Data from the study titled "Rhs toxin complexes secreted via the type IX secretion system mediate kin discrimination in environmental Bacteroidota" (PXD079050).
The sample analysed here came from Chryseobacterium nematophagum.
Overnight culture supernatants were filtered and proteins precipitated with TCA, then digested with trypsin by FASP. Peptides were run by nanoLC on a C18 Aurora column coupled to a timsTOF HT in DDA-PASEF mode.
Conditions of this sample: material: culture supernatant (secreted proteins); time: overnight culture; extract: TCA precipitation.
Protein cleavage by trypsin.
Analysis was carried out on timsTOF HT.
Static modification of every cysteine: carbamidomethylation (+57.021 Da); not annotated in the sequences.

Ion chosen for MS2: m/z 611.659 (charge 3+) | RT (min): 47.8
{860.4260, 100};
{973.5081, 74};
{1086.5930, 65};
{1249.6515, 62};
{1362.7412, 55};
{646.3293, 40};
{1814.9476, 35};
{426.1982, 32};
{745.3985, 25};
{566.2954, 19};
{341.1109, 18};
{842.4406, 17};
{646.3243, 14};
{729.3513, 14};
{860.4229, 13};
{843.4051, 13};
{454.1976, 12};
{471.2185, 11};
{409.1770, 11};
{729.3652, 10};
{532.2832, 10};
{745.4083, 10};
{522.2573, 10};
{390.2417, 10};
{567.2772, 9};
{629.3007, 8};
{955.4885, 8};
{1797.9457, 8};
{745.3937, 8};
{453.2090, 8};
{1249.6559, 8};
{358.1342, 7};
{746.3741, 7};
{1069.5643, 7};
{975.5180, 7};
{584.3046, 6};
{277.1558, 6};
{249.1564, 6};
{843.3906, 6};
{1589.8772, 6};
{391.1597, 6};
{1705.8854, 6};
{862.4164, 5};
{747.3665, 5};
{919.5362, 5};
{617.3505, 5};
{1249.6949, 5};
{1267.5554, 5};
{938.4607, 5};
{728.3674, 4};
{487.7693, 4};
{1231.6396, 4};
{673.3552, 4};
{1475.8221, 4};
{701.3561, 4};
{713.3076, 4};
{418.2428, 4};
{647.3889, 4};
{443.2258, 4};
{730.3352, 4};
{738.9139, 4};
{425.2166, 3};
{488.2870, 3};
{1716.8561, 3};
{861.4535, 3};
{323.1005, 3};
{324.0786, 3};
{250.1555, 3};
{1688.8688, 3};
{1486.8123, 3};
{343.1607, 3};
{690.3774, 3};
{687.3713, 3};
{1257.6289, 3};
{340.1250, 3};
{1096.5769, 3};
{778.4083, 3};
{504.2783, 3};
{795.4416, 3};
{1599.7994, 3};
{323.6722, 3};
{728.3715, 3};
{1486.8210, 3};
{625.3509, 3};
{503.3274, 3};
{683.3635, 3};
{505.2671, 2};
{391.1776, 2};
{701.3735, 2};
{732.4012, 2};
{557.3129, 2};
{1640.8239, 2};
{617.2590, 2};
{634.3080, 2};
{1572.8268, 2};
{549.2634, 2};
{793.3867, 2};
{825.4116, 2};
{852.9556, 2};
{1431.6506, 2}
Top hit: QDNILYLIDVNNKDR - almost certain
Chemical formula: C79H129N23O27
Calculated mass: 1831.9428 Da
Explained intensity: 53%
Cleavages seen: 12 of 14
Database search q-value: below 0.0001
Protein's organism: Chryseobacterium nematophagum
Measured neutral mass: 1831.955 Da
Order not fixed by the main ion series: K13-R15
Interpreted peaks:
973.5081 → y8
1086.5930 → y9
1249.6515 → y10
1362.7412 → y11
566.2954 → b5-H2O
341.1109 → b3-NH3
842.4406 → b7-H2O
646.3243 → y5
729.3513 → b6-H2O
860.4229 → y7
454.1976 → b4-NH3
471.2185 → b4
532.2832 → y4
390.2417 → internal ILY
567.2772 → b5-NH3
629.3007 → y5-NH3
955.4885 → y8-H2O
745.3937 → y6
453.2090 → b4-H2O
358.1342 → b3
1069.5643 → y9-NH3
584.3046 → b5
277.1558 → internal LY
843.3906 → y7-NH3
1589.8772 → y13
747.3665 → b6
728.3674 → y6-NH3
1231.6396 → y10-H2O
673.3552 → y11-NH3 2+
1475.8221 → y12
418.2428 → y3
443.2258 → a4
730.3352 → b6-NH3
343.1607 → internal DNI
340.1250 → b3-H2O
504.2783 → internal NILY
795.4416 → y13 2+
323.6722 → y5 2+
505.2671 → internal YLID
1640.8239 → b14-H2O
1572.8268 → y13-NH3
852.9556 → y14 2+